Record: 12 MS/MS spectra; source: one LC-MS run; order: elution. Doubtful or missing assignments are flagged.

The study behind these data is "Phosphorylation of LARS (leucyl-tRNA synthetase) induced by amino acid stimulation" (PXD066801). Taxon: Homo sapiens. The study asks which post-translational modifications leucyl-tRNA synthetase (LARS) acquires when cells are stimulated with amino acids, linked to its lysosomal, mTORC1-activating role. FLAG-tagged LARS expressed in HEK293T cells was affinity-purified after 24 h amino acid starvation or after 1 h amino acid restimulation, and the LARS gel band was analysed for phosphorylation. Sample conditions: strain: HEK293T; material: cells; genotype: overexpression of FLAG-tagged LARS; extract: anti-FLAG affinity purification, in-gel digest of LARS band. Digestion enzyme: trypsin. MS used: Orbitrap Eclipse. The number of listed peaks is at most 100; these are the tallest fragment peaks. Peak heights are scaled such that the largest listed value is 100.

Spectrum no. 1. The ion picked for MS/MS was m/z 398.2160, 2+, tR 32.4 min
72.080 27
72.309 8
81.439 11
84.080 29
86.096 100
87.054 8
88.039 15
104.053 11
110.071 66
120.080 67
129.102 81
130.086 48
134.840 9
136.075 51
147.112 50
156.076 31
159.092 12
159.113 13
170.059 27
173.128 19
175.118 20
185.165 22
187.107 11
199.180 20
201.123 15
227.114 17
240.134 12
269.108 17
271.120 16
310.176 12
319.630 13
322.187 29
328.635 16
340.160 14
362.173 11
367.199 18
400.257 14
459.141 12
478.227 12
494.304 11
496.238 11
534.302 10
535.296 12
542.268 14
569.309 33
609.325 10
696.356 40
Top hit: VSIEGYK - high, 99%
Termini: one end was not made by the enzyme
Fragment annotation: [(147.112, "y1"), (310.176, "y2"), (367.199, "y3"), (496.238, "y4"), (609.325, "y5"), (696.356, "y6"), (187.107, "b2"), (129.102, "y1-H2O"), (130.086, "y1-NH3"), (478.227, "y4-H2O"), (159.113, "a2"), (72.080, "imm. V"), (84.080, "imm. K-NH3"), (86.096, "imm. L/I"), (136.075, "imm. Y")]

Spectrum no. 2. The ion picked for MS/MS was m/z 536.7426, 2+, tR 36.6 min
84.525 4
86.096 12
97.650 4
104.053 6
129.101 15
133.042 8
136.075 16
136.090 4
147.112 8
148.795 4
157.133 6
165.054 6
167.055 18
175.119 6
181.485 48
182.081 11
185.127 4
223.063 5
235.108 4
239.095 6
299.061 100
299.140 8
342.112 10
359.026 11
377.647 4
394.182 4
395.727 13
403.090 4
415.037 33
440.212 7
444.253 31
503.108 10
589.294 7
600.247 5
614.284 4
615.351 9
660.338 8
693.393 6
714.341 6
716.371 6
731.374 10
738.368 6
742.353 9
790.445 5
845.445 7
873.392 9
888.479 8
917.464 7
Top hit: KYPEAAAC[+57.0215]Y - medium, 80%
Fragment annotation: [(182.081, "y1"), (342.112, "y2"), (589.294, "b5"), (660.338, "b6"), (731.374, "b7"), (714.341, "b7-NH3"), (873.392, "b8-H2O"), (133.042, "imm. C(cam)"), (136.075, "imm. Y")]

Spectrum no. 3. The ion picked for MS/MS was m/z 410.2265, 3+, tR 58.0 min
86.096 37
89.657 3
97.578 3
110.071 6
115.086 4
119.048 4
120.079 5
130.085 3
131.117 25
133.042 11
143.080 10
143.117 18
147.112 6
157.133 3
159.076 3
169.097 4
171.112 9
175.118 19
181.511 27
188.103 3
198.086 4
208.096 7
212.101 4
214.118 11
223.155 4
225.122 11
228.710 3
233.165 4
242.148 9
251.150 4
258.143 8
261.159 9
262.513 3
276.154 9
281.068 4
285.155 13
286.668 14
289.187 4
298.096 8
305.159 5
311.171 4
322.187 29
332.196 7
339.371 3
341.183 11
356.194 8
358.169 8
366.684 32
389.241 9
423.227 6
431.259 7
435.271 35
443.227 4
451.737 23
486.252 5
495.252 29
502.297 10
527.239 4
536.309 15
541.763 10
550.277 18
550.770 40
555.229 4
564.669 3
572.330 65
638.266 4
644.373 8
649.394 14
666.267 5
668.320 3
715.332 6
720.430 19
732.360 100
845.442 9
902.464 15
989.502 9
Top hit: VANHQKDLFR via the M+1 peak - high, 98%
Fragment annotation: [(175.118, "y1"), (322.187, "y2"), (435.271, "y3"), (171.112, "b2"), (285.155, "b3"), (550.277, "b5"), (305.159, "y2-NH3"), (143.117, "a2"), (86.096, "imm. L/I"), (110.071, "imm. H"), (120.079, "imm. F")]

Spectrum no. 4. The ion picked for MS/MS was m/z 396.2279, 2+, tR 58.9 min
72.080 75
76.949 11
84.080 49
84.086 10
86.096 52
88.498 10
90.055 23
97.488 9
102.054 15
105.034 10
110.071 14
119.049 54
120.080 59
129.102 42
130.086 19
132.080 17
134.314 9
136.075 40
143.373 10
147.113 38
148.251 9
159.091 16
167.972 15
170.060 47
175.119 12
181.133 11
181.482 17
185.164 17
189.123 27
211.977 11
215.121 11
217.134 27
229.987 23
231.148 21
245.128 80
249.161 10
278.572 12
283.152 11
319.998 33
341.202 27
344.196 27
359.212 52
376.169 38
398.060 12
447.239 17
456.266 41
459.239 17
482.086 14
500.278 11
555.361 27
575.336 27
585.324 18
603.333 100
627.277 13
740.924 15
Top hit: KVMPFVA - fairly high, 90%
Termini: one end was not made by the enzyme
Fragment annotation: [(90.055, "y1"), (189.123, "y2"), (359.212, "b3"), (456.266, "b4"), (603.333, "b5"), (341.202, "b3-H2O"), (585.324, "b5-H2O"), (575.336, "a5"), (344.196, "internal PFV"), (376.169, "internal MPF"), (72.080, "imm. V"), (84.080, "imm. K-NH3"), (120.080, "imm. F")]

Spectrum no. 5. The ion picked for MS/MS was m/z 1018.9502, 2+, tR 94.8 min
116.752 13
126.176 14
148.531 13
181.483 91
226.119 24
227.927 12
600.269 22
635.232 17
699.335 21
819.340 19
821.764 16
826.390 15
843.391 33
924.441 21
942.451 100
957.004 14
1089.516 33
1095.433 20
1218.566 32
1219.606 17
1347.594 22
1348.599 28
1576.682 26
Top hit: DKPSGDTAAVFEEGGDVDDL - fairly high, 90%
Termini: one end was not made by the enzyme
Fragment annotation: [(819.340, "y8"), (1095.433, "y10"), (600.269, "b6"), (843.391, "b9"), (942.451, "b10"), (1089.516, "b11"), (1218.566, "b12"), (1347.594, "b13"), (1576.682, "b16"), (226.119, "b2-H2O"), (924.441, "b10-H2O"), (1348.599, "b13 iso1")]

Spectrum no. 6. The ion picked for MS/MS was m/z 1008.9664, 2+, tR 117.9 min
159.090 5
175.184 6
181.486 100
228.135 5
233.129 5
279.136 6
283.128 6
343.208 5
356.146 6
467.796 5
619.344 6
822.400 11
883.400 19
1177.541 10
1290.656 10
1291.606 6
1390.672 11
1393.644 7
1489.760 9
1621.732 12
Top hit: KPGMFFNPEESELDLTY - fairly high, 90%
Termini: one end was not made by the enzyme
Fragment annotation: [(283.128, "y2"), (822.400, "b7"), (1177.541, "b10"), (1621.732, "b14")]

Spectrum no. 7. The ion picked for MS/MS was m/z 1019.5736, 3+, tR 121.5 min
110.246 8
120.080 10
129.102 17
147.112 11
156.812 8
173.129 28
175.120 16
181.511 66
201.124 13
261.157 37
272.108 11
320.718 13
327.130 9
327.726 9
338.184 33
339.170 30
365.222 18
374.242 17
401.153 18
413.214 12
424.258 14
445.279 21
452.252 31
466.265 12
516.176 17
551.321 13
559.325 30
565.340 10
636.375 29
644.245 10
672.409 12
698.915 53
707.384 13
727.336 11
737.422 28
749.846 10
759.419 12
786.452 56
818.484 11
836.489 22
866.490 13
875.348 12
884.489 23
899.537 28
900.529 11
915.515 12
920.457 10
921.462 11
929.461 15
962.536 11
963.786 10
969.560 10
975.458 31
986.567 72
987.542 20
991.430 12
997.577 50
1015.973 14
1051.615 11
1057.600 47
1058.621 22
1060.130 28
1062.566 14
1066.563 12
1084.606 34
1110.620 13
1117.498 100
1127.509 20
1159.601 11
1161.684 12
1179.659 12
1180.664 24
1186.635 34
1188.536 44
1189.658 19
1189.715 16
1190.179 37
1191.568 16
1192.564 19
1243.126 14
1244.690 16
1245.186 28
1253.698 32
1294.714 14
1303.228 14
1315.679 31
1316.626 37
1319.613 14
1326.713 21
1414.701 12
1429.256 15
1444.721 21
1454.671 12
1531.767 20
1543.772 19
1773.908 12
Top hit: IPQAIAQLSKEAGVEKFIHVSHLNANIK via the M+1 peak - low, 50%; or IPQAIAQ[+0.9840]LSKEAGVEKFIHVSHLNANIK - very low, 5%
Either deamidation, or the instrument picked a heavier isotope.
Fragment annotation (best match): [(147.112, "y1"), (374.242, "y3"), (445.279, "y4"), (559.325, "y5"), (672.409, "y6"), (1179.659, "b11"), (962.536, "b18²⁺"), (129.102, "y1-H2O"), (866.490, "y15-NH3²⁺"), (818.484, "b8-NH3"), (1161.684, "b11-H2O"), (759.419, "b15-H2O²⁺"), (120.080, "imm. F"), (1180.664, "b11 iso1")]

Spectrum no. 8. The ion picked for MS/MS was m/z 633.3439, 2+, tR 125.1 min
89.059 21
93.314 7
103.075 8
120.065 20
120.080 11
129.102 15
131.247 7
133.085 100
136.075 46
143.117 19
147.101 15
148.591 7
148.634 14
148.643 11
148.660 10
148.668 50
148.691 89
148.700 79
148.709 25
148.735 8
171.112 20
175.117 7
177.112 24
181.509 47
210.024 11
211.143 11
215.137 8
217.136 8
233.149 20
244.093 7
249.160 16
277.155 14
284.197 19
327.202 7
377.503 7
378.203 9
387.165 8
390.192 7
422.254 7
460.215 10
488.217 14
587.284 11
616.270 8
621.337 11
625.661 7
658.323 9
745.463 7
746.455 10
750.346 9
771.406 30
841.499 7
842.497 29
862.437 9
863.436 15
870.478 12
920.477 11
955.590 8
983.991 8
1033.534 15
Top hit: AVLMENIVYLT - high, 99%
Termini: one end was not made by the enzyme
Fragment annotation: [(120.065, "y1"), (233.149, "y2"), (171.112, "b2"), (284.197, "b3"), (658.323, "b6"), (771.406, "b7"), (870.478, "b8"), (1033.534, "b9"), (215.137, "y2-H2O"), (378.203, "y3-H2O"), (143.117, "a2"), (327.202, "internal NIV"), (488.217, "internal LMEN"), (136.075, "imm. Y")]

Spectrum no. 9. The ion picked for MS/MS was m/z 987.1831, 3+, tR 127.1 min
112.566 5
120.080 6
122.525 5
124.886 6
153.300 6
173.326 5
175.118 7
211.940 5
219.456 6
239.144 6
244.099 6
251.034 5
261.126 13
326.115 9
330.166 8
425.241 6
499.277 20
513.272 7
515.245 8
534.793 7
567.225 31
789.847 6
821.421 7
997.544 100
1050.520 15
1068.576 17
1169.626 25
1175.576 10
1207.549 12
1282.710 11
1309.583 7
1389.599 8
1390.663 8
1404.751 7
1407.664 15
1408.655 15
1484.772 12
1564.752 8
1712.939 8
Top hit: LQSSYQTEIGQTLDLLTAPQGNVDLVR - fairly high, 90%
Termini: one end was not made by the enzyme
Fragment annotation: [(175.118, "y1"), (997.544, "y9"), (499.277, "y9²⁺"), (1068.576, "y10"), (534.793, "y10²⁺"), (1169.626, "y11"), (1282.710, "y12"), (1050.520, "b9"), (1564.752, "b14"), (330.166, "internal TLD")]

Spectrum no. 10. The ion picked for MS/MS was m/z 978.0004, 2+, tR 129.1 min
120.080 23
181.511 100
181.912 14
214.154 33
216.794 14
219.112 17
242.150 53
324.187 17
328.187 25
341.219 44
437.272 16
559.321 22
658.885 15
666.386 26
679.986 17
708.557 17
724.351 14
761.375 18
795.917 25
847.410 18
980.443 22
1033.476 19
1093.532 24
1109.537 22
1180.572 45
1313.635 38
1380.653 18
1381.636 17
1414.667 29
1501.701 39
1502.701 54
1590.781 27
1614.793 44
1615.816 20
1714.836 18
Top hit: QLVLSTGYLSDNIFTHF - fairly high, 90%
Termini: one end was not made by the enzyme
Fragment annotation: [(980.443, "y8"), (1093.532, "y9"), (1313.635, "y11"), (1414.667, "y12"), (1501.701, "y13"), (1614.793, "y14"), (242.150, "b2"), (341.219, "b3"), (324.187, "b3-NH3"), (437.272, "b4-NH3"), (214.154, "a2"), (120.080, "imm. F"), (1502.701, "y13 iso1")]

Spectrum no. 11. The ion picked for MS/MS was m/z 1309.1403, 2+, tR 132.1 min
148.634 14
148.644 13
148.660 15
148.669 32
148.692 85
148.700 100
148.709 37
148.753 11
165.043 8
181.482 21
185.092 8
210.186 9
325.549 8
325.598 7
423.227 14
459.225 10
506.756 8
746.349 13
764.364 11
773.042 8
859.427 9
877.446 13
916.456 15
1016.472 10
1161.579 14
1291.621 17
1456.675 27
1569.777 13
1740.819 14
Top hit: SPPYTAFLGNLPYDVTEESIKEF - fairly high, 90%
Termini: one end was not made by the enzyme
Fragment annotation: [(423.227, "y3"), (1456.675, "y12"), (1569.777, "y13"), (1740.819, "y15"), (185.092, "b2"), (764.364, "b7"), (877.446, "b8"), (1161.579, "b11"), (746.349, "b7-H2O"), (859.427, "b8-H2O"), (916.456, "b9-H2O"), (459.225, "internal PPYT")]

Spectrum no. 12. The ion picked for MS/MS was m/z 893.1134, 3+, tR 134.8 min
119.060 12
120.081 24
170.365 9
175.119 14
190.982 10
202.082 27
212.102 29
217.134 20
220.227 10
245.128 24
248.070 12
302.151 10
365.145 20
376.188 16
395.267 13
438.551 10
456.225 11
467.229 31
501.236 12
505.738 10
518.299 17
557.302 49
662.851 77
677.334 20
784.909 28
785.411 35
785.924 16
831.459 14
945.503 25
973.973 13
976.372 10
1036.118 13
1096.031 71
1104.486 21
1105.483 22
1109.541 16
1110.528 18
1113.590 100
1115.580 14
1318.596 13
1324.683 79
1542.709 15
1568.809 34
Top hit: SNYVNVEFGVPFPNPANDLSDLLR - fairly high, 90%
Termini: one end was not made by the enzyme
Fragment annotation: [(175.119, "y1"), (831.459, "y7"), (945.503, "y8"), (1113.590, "y10"), (557.302, "y10²⁺"), (1324.683, "y12"), (662.851, "y12²⁺"), (1568.809, "y14"), (784.909, "y14²⁺"), (202.082, "b2"), (365.145, "b3"), (677.334, "b6"), (1109.541, "b10"), (212.102, "internal PN"), (217.134, "internal PF-CO"), (245.128, "internal PF"), (376.188, "internal VEF"), (456.225, "internal PFPN"), (120.081, "imm. F"), (785.411, "y14²⁺ iso1")]